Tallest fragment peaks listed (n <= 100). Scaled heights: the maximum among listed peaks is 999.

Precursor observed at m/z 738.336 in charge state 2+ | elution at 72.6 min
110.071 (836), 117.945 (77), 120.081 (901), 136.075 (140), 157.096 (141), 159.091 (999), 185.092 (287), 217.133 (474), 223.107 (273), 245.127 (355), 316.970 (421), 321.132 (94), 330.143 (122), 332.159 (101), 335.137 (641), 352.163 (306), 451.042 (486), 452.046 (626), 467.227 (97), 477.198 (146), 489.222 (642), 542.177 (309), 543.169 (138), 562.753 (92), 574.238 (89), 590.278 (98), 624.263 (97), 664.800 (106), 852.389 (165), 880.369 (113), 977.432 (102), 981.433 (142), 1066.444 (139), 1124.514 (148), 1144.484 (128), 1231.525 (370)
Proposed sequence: FPSYELSYHWF
Est. probability: 99%
Mods: none | Formula: C75H90N14O18 | Calculated mass: 1474.6558 Da | Source protein: N-terminal acetyltransferase B complex subunit MDM20 (MDM20, Q12387) | Location: 105-115 | Peptide ends: one end was not made by the enzyme
Peak annotations: 352.163 -> y2, 489.222 -> y3, 981.433 -> y7, 1231.525 -> y9, 664.800 -> y10^2, 245.127 -> b2, 332.159 -> b3, 624.263 -> b5, 562.753 -> b9^2, 217.133 -> a2, 157.096 -> internal-PS-28, 185.092 -> internal-PS, 477.198 -> internal-PSYE, 574.238 -> internal-SYHW, 590.278 -> internal-PSYEL, 110.071 -> immonium H, 120.081 -> immonium F, 136.075 -> immonium Y, 159.091 -> immonium W

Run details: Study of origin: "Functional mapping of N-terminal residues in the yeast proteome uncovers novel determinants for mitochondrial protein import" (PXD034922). The sample material stems from Saccharomyces cerevisiae. The study tests whether N-terminal acetyltransferases NatA, NatB and NatC bind translating ribosomes that make specific sets of proteins, especially mitochondrial precursors for NatC. Protein A-tagged catalytic subunits (Ard1p, Nat3p, Mak3p) were immunoprecipitated by selective translating ribosome affinity purification, with an untagged strain as control. Co-purified proteins were identified by label-free LC-MS/MS in two independent experiments. Recorded for this sample: strain: BY4741; material: cells; genotype: NAT3-protein A tagged; treatment: bait Nat3p (NatB); extract: IgG affinity purification of translating ribosomes (sel-TRAP). Proteolysis: trypsin. Peptides were fragmented with HCD and the spectra were recorded on Q Exactive.